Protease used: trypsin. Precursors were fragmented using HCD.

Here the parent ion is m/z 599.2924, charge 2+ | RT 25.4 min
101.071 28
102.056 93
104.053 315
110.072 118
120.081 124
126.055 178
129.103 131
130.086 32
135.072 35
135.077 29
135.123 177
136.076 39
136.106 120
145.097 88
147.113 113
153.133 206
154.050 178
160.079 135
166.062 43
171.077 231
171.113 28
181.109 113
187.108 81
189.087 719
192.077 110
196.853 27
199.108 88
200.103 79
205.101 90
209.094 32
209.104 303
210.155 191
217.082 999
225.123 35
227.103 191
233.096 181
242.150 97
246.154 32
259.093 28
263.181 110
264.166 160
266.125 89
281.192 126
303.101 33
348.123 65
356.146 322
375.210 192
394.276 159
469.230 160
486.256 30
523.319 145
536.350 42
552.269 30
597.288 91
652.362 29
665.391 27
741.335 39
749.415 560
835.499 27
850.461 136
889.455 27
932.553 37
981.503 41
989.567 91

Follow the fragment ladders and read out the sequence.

Charge 2+ and m/z 599.2924 put the neutral mass of the precursor at 1196.570 Da.

y ions: C-terminus first, starting mass water plus a proton (19.018):
y1 153.133: +134.115 = K(+6.02)
y2 281.192: +128.059 = Q
y3 394.276: +113.084 = L/I
y4 523.319: +129.043 = E
y5 652.362: +129.043 = E
y6 749.415: +97.053 = P
y7 850.461: +101.046 = T
y8 981.503: +131.042 = M
Beyond the last y ion, up to the whole peptide (MH+): 216.07 = possibly D + T, or E + S

The b ions, taken from the N-terminus, build up from a proton (1.007):
b2 217.082: +216.075 = possibly D + T, or E + S
b3 348.123: +131.041 = M

What the steps support is {216.075}MTPEELQK(+6); they leave the rest open. Any L could be I.

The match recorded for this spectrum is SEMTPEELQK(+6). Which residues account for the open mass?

SE accounts for the 216.075 gap (calc. 216.075).
Whole peptide: calculated 1196.569 Da, measured 1196.570.

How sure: very high, 99%
Fragment annotation: 153.13 is y1, 281.19 is y2, 394.28 is y3, 523.32 is y4, 652.36 is y5, 749.42 is y6, 375.21 is y6²⁺, 850.46 is y7, 981.50 is y8, 217.08 is b2, 348.12 is b3, 135.12 is y1-H2O, 136.11 is y1-NH3, 263.18 is y2-H2O, 264.17 is y2-NH3, 189.09 is a2, 171.11 is int TP-CO, 199.11 is int TP, 205.10 is int MT-CO, 209.09 is int PE-H2O, 227.10 is int PE, 233.10 is int MT, 242.15 is int LQ, 259.09 is int EE, 356.15 is int PEE, 469.23 is int PEEL, 597.29 is int PEELQ, 101.07 is Q immonium, 102.06 is E immonium, 104.05 is M immonium